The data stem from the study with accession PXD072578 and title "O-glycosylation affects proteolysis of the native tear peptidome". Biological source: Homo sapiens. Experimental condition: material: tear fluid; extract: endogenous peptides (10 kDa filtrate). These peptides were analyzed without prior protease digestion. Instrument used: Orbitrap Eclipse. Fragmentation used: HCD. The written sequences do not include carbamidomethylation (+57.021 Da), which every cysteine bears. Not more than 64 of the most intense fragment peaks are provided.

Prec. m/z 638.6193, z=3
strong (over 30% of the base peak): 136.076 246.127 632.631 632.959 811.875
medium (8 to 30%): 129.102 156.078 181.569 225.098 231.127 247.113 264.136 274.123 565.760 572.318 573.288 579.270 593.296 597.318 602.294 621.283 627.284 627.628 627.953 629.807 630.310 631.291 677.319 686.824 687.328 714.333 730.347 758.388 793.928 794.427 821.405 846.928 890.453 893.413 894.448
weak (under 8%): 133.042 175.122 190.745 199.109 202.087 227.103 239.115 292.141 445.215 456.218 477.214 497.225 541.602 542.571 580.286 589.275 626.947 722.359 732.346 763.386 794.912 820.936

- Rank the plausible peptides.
  QYYSNKHCRGSTPRC 99%

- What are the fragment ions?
  136.076 [imm. Y], 264.136 [a2], 274.123 [b2-H2O], 497.225 [y8^2], 565.760 [y9^2], 621.283 [y10-NH3^2], 629.807 [y10^2], 630.310 [y10^2 isotope], 632.631 [parent-H2O^3], 632.959 [parent-NH3^3], 677.319 [y6], 686.824 [y11^2], 687.328 [y11^2 isotope], 730.347 [y12^2], 811.875 [y13^2], 893.413 [y14^2]

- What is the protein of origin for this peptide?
  Phospholipase A2, membrane associated (PLA2G2A, P14555), residues 130 to 144.

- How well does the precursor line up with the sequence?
  The calculated m/z equals 638.6213; accordingly, the error equals -3.1 ppm.